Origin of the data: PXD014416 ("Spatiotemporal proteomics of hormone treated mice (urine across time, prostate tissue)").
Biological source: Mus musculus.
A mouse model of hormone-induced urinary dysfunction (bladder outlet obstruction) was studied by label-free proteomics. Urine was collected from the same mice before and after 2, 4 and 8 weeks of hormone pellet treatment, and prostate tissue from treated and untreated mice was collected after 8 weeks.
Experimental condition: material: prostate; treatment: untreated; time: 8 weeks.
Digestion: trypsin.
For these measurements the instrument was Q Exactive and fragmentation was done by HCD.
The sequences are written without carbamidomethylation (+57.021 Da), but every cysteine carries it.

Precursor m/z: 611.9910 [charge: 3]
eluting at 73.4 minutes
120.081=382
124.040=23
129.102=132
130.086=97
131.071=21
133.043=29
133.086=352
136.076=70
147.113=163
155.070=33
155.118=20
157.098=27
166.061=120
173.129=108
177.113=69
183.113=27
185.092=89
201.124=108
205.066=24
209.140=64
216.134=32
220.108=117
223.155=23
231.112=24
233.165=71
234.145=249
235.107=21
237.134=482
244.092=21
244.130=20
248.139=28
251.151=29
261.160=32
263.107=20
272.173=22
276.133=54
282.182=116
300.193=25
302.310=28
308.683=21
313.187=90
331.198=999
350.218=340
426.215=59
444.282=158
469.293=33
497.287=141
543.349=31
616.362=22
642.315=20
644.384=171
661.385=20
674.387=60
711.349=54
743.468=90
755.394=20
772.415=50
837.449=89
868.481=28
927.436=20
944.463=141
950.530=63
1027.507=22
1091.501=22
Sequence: VHIFFQDGM(ox)VTVIPSK (prob. 99%)
Calculated mass: 1832.9495 Da | Error: +0.9 ppm | Explained intensity: 74% | Bonds covered: 11 of 15 | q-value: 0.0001 | Precursor neutral mass: 1832.951 Da | Order not shown by the fragments: V1-H2, F5-Q6, D7-G8, V10-T11
Explained peaks:
331.198 y3
237.134 b2
120.081 immonium F
350.218 b3
234.145 y2
147.113 y1
444.282 y4
944.463 b8
497.287 b4
129.102 y1-H2O
282.182 int VTV-H2O
173.129 int VT-CO
201.124 int VT
130.086 y1-NH3
313.187 y3-H2O
743.468 y7
185.092 int PS
233.165 int IF-CO
209.140 a2
276.133 int FQ
772.415 b6
469.293 a4
216.134 y2-H2O
261.160 int IF
543.349 y5
251.151 int HI
248.139 int FQ-CO
157.098 y3-H2O²⁺
183.113 int VT-H2O
300.193 int VTV
205.066 int GM(ox)
223.155 int HI-CO
1091.501 b9
1027.507 b9-CH4SO
244.092 int QD
755.394 b6-NH3
927.436 b8-NH3